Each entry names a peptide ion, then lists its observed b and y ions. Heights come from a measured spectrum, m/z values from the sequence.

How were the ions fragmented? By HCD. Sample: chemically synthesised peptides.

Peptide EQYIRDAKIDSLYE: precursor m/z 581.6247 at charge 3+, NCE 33
<pre>
1232.627,0.030 = b10
1117.600,0.030 = b9
1004.516,0.090 = b8
876.421,0.170 = b7
805.384,0.070 = b6
798.407,0.020 = b13^2
743.383,0.060 = y12^2
716.875,0.060 = b12^2
690.357,0.050 = b5
661.851,0.020 = y11^2
660.333,0.060 = b11^2
616.817,0.080 = b10^2
559.304,0.060 = b9^2
502.762,0.020 = b8^2
421.172,0.060 = b3
311.124,0.580 = y2
258.108,0.190 = b2
148.060,1.000 = y1
</pre>

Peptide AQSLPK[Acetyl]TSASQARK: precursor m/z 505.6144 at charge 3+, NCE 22
<pre>
658.370,1.000 = y12^2
614.854,0.110 = y11^2
558.312,0.320 = y10^2
400.219,0.010 = b4
287.135,0.030 = b3
200.103,0.190 = b2
</pre>

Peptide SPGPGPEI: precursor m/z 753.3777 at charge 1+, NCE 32
<pre>
666.346,0.460 = y7
622.283,0.150 = b7
569.293,0.740 = y6
512.271,1.000 = y5
493.241,0.020 = b6
415.219,0.180 = y4
396.188,0.140 = b5
358.197,0.610 = y3
339.166,0.060 = b4
242.114,0.080 = b3
185.092,0.070 = b2
</pre>

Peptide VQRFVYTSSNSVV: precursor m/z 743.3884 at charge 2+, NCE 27
<pre>
1368.691,0.032 = b12
1269.622,0.270 = b11
1258.643,0.032 = y11
1182.590,0.143 = b10
1068.547,0.175 = b9
981.515,0.190 = b8
894.483,0.286 = b7
856.405,0.048 = y8
793.436,0.428 = b6
693.341,0.048 = y7
684.849,0.048 = b12^2
635.315,1.000 = b11^2
630.372,0.587 = b5
592.294,0.079 = y6
591.799,0.143 = b10^2
534.777,0.048 = b9^2
531.304,0.063 = b4
505.262,0.016 = y5
491.261,0.048 = b8^2
447.745,0.032 = b7^2
384.235,0.095 = b3
304.187,0.032 = y3
228.134,0.063 = b2
217.155,0.222 = y2
118.086,0.032 = y1
</pre>